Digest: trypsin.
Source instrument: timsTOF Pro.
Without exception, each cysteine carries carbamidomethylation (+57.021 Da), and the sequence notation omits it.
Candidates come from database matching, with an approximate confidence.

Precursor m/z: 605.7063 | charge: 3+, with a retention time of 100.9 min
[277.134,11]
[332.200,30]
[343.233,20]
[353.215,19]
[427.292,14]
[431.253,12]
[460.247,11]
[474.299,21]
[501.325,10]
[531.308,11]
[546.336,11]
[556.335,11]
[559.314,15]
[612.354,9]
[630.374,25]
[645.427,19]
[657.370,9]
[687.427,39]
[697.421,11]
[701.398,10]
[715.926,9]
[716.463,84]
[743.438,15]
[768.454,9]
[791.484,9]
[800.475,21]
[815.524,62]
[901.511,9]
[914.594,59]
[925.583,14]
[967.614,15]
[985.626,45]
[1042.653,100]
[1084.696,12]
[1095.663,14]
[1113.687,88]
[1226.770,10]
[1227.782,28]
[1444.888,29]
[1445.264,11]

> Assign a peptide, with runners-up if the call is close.
TVGIAFLAGAVVASLLGKK, very high, 99%

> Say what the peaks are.
645.427 [y6] | 716.463 [y7] | 815.524 [y8] | 914.594 [y9] | 985.626 [y10] | 1042.653 [y11] | 1113.687 [y12] | 1226.770 [y13] | 687.427 [y14++] | 1444.888 [y15] | 901.511 [b10] | 967.614 [y10-H2O] | 1095.663 [y12-H2O] | 353.215 [b4-H2O]

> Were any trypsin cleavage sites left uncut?
1 skipped, after K18.